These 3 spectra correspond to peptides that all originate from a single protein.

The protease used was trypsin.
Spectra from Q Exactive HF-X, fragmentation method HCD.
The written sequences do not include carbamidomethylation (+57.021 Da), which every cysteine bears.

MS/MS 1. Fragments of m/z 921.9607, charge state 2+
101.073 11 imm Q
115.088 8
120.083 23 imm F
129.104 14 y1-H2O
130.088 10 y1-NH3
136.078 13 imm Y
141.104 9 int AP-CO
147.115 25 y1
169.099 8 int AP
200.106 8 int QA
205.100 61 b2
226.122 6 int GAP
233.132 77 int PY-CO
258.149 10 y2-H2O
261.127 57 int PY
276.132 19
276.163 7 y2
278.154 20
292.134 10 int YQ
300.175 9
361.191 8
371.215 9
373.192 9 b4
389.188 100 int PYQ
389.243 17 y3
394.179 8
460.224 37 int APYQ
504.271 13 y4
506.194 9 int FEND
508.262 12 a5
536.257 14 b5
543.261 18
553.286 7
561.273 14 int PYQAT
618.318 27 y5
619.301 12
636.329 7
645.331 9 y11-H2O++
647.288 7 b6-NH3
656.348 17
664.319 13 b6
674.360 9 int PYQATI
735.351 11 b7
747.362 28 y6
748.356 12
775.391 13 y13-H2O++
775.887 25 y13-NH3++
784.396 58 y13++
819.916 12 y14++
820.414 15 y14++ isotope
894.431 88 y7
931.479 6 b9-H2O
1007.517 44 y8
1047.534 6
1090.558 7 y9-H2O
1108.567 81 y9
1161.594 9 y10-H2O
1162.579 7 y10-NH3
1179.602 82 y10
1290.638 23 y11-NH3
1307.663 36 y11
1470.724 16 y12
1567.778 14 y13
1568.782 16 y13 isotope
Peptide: FGAPYQATIFENDLEK
P(correct): 99%

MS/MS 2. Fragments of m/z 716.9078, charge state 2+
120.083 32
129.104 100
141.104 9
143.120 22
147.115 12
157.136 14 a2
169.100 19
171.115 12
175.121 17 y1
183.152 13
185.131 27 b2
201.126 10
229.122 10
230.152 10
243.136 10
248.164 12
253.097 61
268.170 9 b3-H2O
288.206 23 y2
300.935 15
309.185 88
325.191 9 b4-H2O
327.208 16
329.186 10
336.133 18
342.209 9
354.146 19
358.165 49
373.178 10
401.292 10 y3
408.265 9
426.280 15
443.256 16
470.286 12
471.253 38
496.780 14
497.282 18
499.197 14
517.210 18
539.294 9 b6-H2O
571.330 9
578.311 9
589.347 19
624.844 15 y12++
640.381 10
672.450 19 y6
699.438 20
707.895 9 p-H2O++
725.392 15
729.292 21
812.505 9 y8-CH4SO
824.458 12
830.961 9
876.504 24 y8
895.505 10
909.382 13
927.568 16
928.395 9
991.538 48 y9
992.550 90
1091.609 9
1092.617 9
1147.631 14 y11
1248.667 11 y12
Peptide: IATGVDGM(+15.99)GTIILR
P(correct): 99%

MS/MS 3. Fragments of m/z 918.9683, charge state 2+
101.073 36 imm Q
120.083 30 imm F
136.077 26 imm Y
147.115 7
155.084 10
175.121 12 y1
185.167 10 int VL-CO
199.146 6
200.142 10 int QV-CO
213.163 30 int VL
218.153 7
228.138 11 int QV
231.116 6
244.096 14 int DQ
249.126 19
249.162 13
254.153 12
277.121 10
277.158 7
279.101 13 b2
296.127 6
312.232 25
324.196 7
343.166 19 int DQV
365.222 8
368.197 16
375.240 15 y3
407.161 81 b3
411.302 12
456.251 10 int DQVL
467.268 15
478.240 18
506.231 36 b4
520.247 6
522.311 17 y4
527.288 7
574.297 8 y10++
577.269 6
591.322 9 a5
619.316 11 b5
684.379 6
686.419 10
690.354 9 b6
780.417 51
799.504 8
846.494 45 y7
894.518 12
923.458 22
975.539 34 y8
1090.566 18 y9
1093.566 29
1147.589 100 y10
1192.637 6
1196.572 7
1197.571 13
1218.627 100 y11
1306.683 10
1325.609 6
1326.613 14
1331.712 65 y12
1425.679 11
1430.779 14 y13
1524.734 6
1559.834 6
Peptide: YDQVLAGDEPNIFSLR
P(correct): 90%
Probable second peptide in the scan: IYPGVNVGIGGDDTLFAK (2+, m/z 918.50): 147.115 is y1, 218.153 is y2, 277.158 is b2, 365.222 is y3, 923.458 is y9, 1093.566 is y11, 1192.637 is y12, 1306.683 is y13, 1559.834 is y16

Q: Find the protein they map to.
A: Gfo/Idh/MocA family oxidoreductase (RAK27_08330, A0AAW9K5K4, Carnobacterium maltaromaticum).

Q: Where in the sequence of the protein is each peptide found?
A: FGAPYQATIFENDLEK (42-57), YDQVLAGDEPNIFSLR (156-171), IATGVDGMGTIILR (205-218).

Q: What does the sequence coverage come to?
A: 14% (46 of 334 residues).